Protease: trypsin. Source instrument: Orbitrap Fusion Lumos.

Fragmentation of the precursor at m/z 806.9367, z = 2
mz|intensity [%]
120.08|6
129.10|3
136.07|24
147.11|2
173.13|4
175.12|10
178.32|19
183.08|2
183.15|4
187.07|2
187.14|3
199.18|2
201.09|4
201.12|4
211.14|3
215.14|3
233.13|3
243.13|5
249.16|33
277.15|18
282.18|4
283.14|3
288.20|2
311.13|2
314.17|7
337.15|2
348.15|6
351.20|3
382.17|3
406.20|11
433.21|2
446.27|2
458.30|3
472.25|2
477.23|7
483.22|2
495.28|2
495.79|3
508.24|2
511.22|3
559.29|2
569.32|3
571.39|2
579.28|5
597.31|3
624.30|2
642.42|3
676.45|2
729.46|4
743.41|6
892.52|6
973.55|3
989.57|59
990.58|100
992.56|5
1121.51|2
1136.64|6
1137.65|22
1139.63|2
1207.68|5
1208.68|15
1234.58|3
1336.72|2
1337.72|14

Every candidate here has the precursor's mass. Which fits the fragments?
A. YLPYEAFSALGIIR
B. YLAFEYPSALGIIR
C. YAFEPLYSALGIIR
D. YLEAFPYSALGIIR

(D)

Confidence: very high, 99%
Peak assignments:
- immonium F, 120.08
- immonium Y, 136.07
- y1, 175.12
- int EA-18, 183.08
- int EA, 201.09
- int LE-28, 215.14
- int LE, 243.13
- a2, 249.16
- b2, 277.15
- y2, 288.20
- int LEA, 314.17
- int EAF, 348.15
- b3, 406.20
- y4, 458.30
- b4, 477.23
- y9^2, 495.28
- y5, 571.39
- b5, 624.30
- y6, 642.42
- y7, 729.46
- y8, 892.52
- y9, 989.57
- y10, 1136.64
- y11, 1207.68
- y12, 1336.72